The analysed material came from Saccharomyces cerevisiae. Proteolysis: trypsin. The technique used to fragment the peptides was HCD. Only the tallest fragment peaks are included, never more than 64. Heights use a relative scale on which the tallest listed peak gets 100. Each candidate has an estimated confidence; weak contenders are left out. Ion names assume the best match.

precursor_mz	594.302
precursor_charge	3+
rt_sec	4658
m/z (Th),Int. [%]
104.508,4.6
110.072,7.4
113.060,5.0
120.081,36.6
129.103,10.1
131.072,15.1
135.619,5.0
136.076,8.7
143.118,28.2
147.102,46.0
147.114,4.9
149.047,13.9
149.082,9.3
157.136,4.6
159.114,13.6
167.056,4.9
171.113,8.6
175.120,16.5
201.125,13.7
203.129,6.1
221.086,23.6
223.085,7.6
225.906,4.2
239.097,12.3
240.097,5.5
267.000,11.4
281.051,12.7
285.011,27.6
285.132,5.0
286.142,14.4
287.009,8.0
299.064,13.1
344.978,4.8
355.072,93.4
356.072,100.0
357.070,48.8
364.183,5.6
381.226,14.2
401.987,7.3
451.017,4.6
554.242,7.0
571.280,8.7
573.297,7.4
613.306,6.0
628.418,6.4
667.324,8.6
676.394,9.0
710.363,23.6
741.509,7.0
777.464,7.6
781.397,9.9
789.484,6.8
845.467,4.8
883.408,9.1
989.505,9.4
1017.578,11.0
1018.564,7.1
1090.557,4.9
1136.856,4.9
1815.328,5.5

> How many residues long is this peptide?
Its length is 15 residues.

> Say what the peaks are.
175.120 y1; 613.306 y4; 710.363 y5; 781.397 y6; 285.132 b2; 554.242 b5; 667.324 b6; 364.183 b3-H2O; 883.408 b8-H2O; 110.072 H immonium; 120.081 F immonium; 136.076 Y immonium

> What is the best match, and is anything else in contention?
HFPGDLFSVAPYFQR 99%